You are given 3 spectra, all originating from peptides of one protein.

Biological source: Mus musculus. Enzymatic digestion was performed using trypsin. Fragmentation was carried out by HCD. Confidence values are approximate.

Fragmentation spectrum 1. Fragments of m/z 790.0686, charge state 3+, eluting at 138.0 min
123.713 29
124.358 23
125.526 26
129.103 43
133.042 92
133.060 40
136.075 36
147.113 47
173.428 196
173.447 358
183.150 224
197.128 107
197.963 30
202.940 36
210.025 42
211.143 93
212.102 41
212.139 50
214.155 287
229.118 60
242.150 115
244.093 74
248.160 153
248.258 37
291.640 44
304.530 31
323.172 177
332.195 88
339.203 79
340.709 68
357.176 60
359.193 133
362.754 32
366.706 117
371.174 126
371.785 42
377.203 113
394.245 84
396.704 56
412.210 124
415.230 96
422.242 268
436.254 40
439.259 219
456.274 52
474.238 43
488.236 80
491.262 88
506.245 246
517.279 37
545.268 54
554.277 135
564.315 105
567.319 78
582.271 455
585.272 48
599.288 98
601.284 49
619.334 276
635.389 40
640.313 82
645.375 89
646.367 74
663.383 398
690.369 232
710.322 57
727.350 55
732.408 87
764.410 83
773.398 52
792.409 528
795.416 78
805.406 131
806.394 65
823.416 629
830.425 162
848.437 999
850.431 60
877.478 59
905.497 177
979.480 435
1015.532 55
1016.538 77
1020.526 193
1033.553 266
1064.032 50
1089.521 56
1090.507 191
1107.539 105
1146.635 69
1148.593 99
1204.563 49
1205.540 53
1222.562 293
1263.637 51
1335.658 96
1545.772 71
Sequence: QLPPQVC[Carbamidomethyl]PLLDQMGTALEETK, probability 99%
Fragment annotation: [(147.113, "y(1) +K"), (248.160, "y(2) +T"), (377.203, "y(3) +E"), (506.245, "y(4) +E"), (619.334, "y(5) +L"), (690.369, "y(6) +A"), (848.437, "y(8) +GT"), (979.480, "y(9) +M"), (1107.539, "y(10) +Q"), (554.277, "y(10)++"), (1222.562, "y(11) +D"), (1335.658, "y(12) +L"), (1545.772, "y(14) +PL"), (773.398, "y(14)++"), (1064.032, "y(19)++"), (242.150, "b(2) +QL"), (339.203, "b(3) +P"), (436.254, "b(4) +P"), (564.315, "b(5) +Q"), (663.383, "b(6) +V"), (823.416, "b(7) +C[Carbamidomethyl]"), (1033.553, "b(9) +PL"), (1146.635, "b(10) +L"), (129.103, "y(1)-H2O"), (359.193, "y(3)-H2O"), (488.236, "y(4)-H2O"), (830.425, "y(8)-H2O"), (1089.521, "y(10)-H2O"), (1090.507, "y(10)-NH3"), (545.268, "y(10)-H2O++"), (1204.563, "y(11)-H2O"), (1205.540, "y(11)-NH3"), (645.375, "b(6)-H2O"), (805.406, "b(7)-H2O"), (806.394, "b(7)-NH3"), (1015.532, "b(9)-H2O"), (1016.538, "b(9)-NH3"), (214.155, "a(2)"), (635.389, "a(6)"), (795.416, "a(7)"), (183.150, "int LP-CO"), (211.143, "int LP"), (229.118, "int LD"), (244.093, "int DQ"), (323.172, "int PPQ"), (357.176, "int LDQ"), (371.174, "int C[Carbamidomethyl]PL"), (422.242, "int PPQV"), (439.259, "int PLLD"), (582.271, "int PPQVC[Carbamidomethyl]"), (133.042, "immonium C(cam)")]

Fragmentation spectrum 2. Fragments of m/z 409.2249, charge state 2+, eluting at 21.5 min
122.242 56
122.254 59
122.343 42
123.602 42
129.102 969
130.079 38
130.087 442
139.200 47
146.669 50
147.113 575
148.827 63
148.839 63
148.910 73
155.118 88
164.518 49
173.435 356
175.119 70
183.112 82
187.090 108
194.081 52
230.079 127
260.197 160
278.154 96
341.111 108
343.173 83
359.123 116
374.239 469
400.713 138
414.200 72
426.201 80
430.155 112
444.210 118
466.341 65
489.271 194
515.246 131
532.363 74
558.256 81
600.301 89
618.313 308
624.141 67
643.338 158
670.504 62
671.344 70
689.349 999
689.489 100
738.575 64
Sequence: KAEDGGLK, probability 99%
Fragment annotation: [(147.113, "y(1) +K"), (260.197, "y(2) +L"), (374.239, "y(4) +GG"), (489.271, "y(5) +D"), (618.313, "y(6) +E"), (689.349, "y(7) +A"), (444.210, "b(4)"), (558.256, "b(6) +GG"), (671.344, "b(7) +L"), (129.102, "y(1)-H2O"), (130.087, "y(1)-NH3"), (600.301, "y(6)-H2O"), (183.112, "b(2)-NH3"), (426.201, "b(4)-H2O"), (400.713, "parent-NH3++"), (230.079, "int DGG"), (359.123, "int EDGG")]

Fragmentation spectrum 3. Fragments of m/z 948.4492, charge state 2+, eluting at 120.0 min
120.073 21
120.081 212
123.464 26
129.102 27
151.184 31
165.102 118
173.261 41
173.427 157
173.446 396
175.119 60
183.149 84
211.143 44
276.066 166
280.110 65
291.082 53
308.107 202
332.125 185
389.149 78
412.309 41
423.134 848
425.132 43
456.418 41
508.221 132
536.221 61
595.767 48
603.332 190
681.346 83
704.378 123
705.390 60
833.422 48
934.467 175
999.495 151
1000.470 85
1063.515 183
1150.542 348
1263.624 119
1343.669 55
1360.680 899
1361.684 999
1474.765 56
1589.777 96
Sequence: FC[Carbamidomethyl]DLPLSETETPMSLR, probability 99%
Fragment annotation: [(175.119, "y(1) +R"), (603.332, "y(5)"), (704.378, "y(6) +T"), (833.422, "y(7) +E"), (934.467, "y(8) +T"), (1063.515, "y(9) +E"), (1150.542, "y(10) +S"), (1263.624, "y(11) +L"), (1360.680, "y(12) +P"), (308.107, "b(2) +FC[Carbamidomethyl]"), (423.134, "b(3) +D"), (536.221, "b(4) +L"), (280.110, "a(2)"), (508.221, "a(4)"), (183.149, "int LP-CO"), (211.143, "int LP"), (276.066, "int C[Carbamidomethyl]D"), (389.149, "int C[Carbamidomethyl]DL"), (120.081, "immonium F"), (1361.684, "y(12) M+1")]

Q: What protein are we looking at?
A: X-linked retinitis pigmentosa GTPase regulator-interacting protein 1 (Rpgrip1, Q9EPQ2).

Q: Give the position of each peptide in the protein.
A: QLPPQVCPLLDQMGTALEETK (370-390), KAEDGGLK (1087-1094), FCDLPLSETETPMSLR (1193-1208).

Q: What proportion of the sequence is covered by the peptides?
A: Sequence coverage: 45/1331 residues, 3%.